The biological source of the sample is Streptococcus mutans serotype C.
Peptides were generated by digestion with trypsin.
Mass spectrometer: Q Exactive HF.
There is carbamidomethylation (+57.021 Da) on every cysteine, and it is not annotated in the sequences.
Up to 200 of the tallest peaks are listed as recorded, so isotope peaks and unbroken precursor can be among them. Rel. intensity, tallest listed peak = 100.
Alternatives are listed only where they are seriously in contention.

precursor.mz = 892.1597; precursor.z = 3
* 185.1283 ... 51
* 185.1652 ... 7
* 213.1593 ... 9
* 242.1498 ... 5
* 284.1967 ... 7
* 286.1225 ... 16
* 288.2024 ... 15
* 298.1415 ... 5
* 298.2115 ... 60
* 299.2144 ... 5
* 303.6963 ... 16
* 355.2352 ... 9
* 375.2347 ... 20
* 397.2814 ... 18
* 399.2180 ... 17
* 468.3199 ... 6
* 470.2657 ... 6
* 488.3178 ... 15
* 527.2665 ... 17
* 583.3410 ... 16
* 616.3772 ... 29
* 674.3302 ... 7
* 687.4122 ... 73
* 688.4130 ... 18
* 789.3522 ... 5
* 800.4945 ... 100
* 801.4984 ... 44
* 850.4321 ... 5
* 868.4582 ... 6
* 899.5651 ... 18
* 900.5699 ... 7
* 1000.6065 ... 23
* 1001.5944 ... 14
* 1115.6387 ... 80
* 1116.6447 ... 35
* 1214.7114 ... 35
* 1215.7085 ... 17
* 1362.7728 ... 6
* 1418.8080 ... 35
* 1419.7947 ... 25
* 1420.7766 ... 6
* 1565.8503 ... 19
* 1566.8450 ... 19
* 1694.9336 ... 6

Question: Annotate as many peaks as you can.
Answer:
y2: 288.2024
y3: 375.2347
y4: 488.3178
y5: 616.3772
y6: 687.4122
y7: 800.4945
y8: 899.5651
y9: 1000.6065
y10: 1115.6387
y11: 1214.7114
y13: 1418.8080
y14: 1565.8503
b2: 185.1283
b3: 298.2115
b4: 397.2814
b5: 468.3199
b6: 583.3410
b9: 868.4582
int IV-CO: 185.1652
int IV: 213.1593
int LQ: 242.1498
int IVA: 284.1967
int PGM: 286.1225
int PGMLQ: 527.2665
int PGMLQF: 674.3302
b3 M+1: 299.2144
y6 M+1: 688.4130
y7 M+1: 801.4984
y8 M+1: 900.5699
y10 M+1: 1116.6447
y11 M+1: 1215.7085
y14 M+1: 1566.8450

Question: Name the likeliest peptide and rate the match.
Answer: AIIVADPGMLQFGFVDTVLAQLSLR
ID confidence: 0.99

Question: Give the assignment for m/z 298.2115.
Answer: m/z 298.2115 is identified as b3, representing the first 3 residues (AII), charge 1+.

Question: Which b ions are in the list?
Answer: b2, b3, b4, b5, b6 and b9.

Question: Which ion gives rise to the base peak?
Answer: m/z 800.4945 = y7; the last 7 residues (LAQLSLR), charge 1+.